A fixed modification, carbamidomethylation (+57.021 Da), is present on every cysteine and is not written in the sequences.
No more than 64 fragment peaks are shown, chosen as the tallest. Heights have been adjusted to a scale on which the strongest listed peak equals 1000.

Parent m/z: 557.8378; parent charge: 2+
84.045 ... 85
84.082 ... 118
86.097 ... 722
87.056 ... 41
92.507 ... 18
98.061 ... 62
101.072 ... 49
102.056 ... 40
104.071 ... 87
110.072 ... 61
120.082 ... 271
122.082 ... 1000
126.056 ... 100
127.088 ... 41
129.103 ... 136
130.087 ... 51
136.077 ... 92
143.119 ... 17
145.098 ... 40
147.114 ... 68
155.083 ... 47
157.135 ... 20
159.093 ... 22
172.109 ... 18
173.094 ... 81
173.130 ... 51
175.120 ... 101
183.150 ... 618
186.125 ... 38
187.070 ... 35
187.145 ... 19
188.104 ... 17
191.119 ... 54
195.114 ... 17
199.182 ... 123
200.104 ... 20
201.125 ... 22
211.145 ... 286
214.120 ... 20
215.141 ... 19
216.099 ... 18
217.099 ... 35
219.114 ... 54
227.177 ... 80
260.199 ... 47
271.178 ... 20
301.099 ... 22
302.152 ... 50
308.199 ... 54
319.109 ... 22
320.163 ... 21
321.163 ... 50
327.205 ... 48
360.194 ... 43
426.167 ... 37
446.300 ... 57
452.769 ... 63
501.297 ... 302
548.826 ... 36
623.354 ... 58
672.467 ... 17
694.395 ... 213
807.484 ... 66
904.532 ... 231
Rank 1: LPPIAATIYR
Assignment confidence: 99%
Modified residues: none
Elemental formula: C53H87N13O13
Theoretical neutral mass: 1113.6546 Da
Mass error: +5.8 ppm
Intensity explained: 48%
Bond coverage: 6 of 9
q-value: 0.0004
Residues the ladder does not order: A6-Y9
Fragment matches: [(86.097, "Imm-L/I"), (183.150, "a2"), (501.297, "y9 2+"), (211.145, "b2"), (904.532, "y8"), (694.395, "y6"), (175.120, "y1"), (136.077, "Imm-Y"), (173.094, "internal AT"), (807.484, "y7"), (452.769, "y8 2+"), (623.354, "y5"), (308.199, "b3"), (155.083, "internal AT-H2O"), (145.098, "internal AT-CO"), (187.145, "internal TI-CO"), (215.141, "internal TI"), (195.114, "internal PP")]

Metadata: Species listed for the study: Ixodes scapularis and Oryctolagus cuniculus. Sample conditions: extract: urea protein extract, trypsin digest. The proteins had been digested by trypsin. The instrument was Q Exactive HF.